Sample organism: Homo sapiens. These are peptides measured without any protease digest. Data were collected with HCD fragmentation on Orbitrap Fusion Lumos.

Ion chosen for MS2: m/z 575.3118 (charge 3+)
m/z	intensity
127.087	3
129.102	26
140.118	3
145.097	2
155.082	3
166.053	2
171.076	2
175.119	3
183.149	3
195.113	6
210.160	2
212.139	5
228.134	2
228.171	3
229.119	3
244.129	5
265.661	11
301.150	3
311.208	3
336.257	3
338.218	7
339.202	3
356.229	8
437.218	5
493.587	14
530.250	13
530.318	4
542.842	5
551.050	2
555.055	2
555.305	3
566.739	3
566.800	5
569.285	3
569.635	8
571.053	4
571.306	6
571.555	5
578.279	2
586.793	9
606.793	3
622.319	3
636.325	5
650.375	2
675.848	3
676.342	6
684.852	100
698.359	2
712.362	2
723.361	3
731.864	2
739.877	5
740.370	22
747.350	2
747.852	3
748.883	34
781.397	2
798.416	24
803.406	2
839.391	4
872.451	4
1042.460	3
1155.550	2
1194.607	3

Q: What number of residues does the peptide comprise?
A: Its length is 16 residues.

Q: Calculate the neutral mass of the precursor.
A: In daltons, 1722.914, from (m/z − 1.00728) × 3.

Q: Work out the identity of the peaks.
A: y1 175.119 | b2-H2O 210.160 | int VQ 228.134 | b2 228.171 | y4++ 265.661 | b3-H2O 338.218 | b3-NH3 339.202 | b3 356.229 | y8++ 437.218 | y10++ 530.250 | y4 530.318 | parent-NH3+++ 569.635 | y11-NH3++ 578.279 | y11++ 586.793 | y12++ 636.325 | y13-H2O++ 675.848 | y13-NH3++ 676.342 | y13++ 684.852 | y14-H2O++ 739.877 | y14-NH3++ 740.370 | y14++ 748.883 | y15++ 798.416 | y10-NH3 1042.460 | y11-NH3 1155.550 | b12 1194.607

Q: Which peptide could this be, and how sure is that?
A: KVQPVIGENGGDARQR
Est. probability: 99%

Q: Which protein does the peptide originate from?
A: Oxysterol-binding protein 1 (OSBP, P22059), residues 654 to 669.

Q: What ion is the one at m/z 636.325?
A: Peak at m/z 636.325, assigned y12++: the last 12 residues (VIGENGGDARQR), charge 2+.

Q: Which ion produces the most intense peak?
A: That's y13++ at m/z 684.852, in other words the last 13 residues (PVIGENGGDARQR), charge 2+.